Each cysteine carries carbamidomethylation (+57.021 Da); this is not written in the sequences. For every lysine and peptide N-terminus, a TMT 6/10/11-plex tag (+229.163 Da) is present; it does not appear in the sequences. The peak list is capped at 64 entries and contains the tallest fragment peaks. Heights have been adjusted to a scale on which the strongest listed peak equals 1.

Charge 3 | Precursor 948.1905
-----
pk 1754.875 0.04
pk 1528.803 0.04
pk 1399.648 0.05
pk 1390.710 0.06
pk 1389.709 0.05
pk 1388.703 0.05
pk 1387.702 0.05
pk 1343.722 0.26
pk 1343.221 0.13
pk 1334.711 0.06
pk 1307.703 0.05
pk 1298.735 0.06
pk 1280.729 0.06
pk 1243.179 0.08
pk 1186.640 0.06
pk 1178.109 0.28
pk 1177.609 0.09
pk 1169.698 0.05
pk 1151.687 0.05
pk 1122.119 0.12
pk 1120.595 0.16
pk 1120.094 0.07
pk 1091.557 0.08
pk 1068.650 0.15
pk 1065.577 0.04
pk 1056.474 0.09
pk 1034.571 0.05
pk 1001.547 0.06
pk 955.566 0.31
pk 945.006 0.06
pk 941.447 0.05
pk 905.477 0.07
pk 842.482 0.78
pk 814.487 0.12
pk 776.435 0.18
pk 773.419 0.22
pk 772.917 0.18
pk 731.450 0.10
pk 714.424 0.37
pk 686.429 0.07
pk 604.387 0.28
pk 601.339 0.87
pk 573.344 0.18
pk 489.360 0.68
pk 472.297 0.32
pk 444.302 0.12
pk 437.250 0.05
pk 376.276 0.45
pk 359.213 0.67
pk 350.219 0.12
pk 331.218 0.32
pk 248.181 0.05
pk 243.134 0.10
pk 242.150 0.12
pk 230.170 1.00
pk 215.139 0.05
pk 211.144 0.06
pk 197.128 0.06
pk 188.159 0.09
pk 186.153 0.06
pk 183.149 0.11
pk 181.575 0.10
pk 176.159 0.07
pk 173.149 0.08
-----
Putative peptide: ELELQILTEPIRSWEGDDIK (confidence 0.99)
Modifications: only the fixed ones
Formula: C122[13C]8H210N28[15N]2O40
Calculated monoisotopic mass: 2841.5530 Da
Cleavages seen: 15 of 19
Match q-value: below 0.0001
From protein: Rho guanine nucleotide exchange factor 7 (Arhgef7, Q9ES28)
Residues: 435-454
Species: Mus musculus
Measured neutral mass: 2841.550 Da
Annotation:
  183.149 PI-CO internal
  197.128 LT-H2O internal
  211.144 PI internal
  215.139 LT internal
  230.170 whole tag
  242.150 LQ internal
  243.134 LE internal
  331.218 a1
  359.213 b1
  376.276 y1
  444.302 a2
  472.297 b2
  489.360 y2
  573.344 a3
  601.339 b3
  604.387 y3
  686.429 a4
  714.424 b4
  772.917 y11^2
  773.419 y11^2 13C
  776.435 y5
  814.487 a5
  842.482 b5
  905.477 y6
  955.566 b6
  1068.650 b7
  1091.557 y7
  1120.094 b17^2
  1120.595 b17^2 13C
  1151.687 b8-H2O
  1169.698 b8
  1177.609 b18^2
  1280.729 b9-H2O
  1298.735 b9

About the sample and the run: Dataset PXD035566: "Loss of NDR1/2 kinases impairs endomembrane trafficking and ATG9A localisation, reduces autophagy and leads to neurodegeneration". The sample was obtained from Mus musculus. Experimental condition: strain: C57BL/6J background; material: hippocampus; time: postnatal day 20; extract: total proteome (phospho-enrichment flow-through), high-pH reversed-phase fraction; tmt mix: 5 control and 5 Ndr1/2 double knockout hippocampi; fraction: high-pH fraction 4. Enzyme used for proteolysis: trypsin. For these measurements the instrument was Orbitrap Eclipse and fragmentation was done by HCD.